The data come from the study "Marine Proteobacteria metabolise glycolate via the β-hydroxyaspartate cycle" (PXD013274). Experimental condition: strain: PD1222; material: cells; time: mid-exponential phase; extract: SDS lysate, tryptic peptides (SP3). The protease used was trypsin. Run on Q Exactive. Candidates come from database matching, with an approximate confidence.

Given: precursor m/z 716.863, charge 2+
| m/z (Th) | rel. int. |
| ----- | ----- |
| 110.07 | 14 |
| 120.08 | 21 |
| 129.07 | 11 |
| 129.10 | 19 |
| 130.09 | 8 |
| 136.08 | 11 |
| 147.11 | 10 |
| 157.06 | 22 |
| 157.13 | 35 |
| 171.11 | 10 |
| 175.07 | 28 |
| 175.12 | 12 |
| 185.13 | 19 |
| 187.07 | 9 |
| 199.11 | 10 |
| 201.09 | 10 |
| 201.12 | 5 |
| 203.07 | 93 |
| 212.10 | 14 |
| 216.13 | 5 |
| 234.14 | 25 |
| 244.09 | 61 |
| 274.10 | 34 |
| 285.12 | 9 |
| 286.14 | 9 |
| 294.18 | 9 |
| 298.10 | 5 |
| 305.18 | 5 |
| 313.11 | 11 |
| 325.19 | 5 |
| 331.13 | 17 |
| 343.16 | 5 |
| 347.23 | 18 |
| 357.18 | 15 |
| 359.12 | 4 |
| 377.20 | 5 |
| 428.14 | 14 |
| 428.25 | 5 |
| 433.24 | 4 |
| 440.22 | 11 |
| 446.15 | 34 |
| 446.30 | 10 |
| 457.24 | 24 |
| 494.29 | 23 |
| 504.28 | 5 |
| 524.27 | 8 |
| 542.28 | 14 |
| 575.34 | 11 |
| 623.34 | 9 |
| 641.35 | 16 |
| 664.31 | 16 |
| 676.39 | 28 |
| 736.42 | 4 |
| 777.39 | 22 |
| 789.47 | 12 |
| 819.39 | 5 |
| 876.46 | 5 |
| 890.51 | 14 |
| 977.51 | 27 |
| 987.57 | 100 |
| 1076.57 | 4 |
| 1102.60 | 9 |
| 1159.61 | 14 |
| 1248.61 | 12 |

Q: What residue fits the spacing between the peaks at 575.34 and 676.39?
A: Gap: 101.05 | Match: threonine (T) | Residue mass: 101.05

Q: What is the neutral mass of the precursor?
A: The calculation (m/z − 1.00728) × 2 returns 1431.711 Da.

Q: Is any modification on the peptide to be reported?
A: No modification to report.

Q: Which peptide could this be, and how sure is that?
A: SDAGDPTITEVLSK, probability 0.99

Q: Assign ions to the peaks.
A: 129.07 -> AG internal | 129.10 -> y1-H2O+ | 130.09 -> y1-NH3+ | 147.11 -> y1+ | 171.11 -> PT-CO internal | 175.07 -> a2+ | 187.07 -> DA internal | 199.11 -> PT internal | 201.12 -> LS internal | 203.07 -> b2+ | 216.13 -> y2-H2O+ | 234.14 -> y2+ | 244.09 -> DAG internal | 274.10 -> b3+ | 313.11 -> b4-H2O+ | 331.13 -> b4+ | 347.23 -> y3+ | 359.12 -> DAGD internal | 428.14 -> b5-H2O+ | 446.15 -> b5+ | 446.30 -> y4+ | 494.29 -> y9++ | 542.28 -> PTITE internal | 575.34 -> y5+ | 641.35 -> PTITEV internal | 676.39 -> y6+ | 789.47 -> y7+ | 890.51 -> y8+ | 987.57 -> y9+ | 1102.60 -> y10+ | 1159.61 -> y11+

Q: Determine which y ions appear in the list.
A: y1, y2, y3, y4, y5, y6, y7, y8, y9, y10 and y11.

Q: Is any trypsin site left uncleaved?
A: Zero missed sites.